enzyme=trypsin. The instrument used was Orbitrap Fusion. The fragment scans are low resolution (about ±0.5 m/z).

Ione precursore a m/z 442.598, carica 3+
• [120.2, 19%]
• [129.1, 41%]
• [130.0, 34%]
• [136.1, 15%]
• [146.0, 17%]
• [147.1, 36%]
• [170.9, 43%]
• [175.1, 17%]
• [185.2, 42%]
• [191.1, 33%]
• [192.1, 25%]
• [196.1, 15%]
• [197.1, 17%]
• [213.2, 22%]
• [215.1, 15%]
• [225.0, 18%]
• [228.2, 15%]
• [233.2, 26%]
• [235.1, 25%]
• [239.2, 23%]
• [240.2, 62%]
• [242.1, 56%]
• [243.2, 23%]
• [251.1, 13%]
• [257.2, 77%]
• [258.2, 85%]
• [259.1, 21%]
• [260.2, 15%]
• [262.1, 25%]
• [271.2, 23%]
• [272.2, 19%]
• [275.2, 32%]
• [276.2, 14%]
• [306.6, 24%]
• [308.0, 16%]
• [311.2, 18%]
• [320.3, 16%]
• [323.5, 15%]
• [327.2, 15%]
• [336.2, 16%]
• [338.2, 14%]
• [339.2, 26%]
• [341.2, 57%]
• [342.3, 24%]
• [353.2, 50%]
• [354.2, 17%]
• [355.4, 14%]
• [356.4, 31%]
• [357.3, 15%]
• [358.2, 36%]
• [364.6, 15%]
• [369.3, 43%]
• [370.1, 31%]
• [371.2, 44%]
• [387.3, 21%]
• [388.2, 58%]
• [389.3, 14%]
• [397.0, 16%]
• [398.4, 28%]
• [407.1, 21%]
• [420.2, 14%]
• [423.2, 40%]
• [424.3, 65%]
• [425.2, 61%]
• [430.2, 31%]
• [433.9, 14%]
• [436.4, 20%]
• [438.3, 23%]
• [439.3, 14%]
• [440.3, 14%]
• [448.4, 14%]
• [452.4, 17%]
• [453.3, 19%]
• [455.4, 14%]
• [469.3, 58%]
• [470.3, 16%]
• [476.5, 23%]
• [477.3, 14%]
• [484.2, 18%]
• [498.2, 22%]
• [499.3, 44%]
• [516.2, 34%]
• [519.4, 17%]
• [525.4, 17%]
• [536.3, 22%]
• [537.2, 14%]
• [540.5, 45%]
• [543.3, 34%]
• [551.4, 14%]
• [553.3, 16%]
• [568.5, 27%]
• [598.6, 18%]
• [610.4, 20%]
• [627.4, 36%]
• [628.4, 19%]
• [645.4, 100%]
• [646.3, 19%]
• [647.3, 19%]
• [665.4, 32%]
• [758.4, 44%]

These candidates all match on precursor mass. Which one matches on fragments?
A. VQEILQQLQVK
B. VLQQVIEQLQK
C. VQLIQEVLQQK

B
Matching b and y ions: 5 for A, 12 for B and 8 for C.

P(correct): 99%
Ion assignments: 147.1 [y1]; 275.2 [y2]; 388.2 [y3]; 516.2 [y4]; 645.4 [y5]; 323.5 [y5++]; 758.4 [y6]; 213.2 [b2]; 469.3 [b4]; 129.1 [y1-H2O]; 257.2 [y2-H2O]; 498.2 [y4-H2O]; 185.2 [a2]; 341.2 [b3 or b6++]; 389.3 [y3 M+1]; 470.3 [b4 M+1]; 646.3 [y5 M+1]